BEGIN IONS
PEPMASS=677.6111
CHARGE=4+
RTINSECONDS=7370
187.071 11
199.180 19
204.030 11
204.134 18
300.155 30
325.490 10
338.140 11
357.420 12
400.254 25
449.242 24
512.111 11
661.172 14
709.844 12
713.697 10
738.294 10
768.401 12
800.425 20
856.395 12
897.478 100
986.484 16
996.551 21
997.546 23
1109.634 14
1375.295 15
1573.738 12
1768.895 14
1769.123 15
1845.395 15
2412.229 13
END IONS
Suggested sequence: KEGNANGTTLLEALDAIVPPSRPTDK
Probability correct: 0.60
Alternative assignments: other (0.40)
Measured neutral mass: 2706.415 Da
Marked peaks: {"y7": 800.425, "y8": 897.478, "y8++": 449.242, "y9": 996.551, "y10": 1109.634, "b10": 986.484, "y5-NH3++": 300.155, "EG internal": 187.071, "y9 iso1": 997.546}

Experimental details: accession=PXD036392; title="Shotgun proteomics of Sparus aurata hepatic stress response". This sample is of Sparus aurata origin. Sample details: material: liver; trial: overcrowding; time: 54 days. Enzyme: trypsin. The measurements were made on Q Exactive.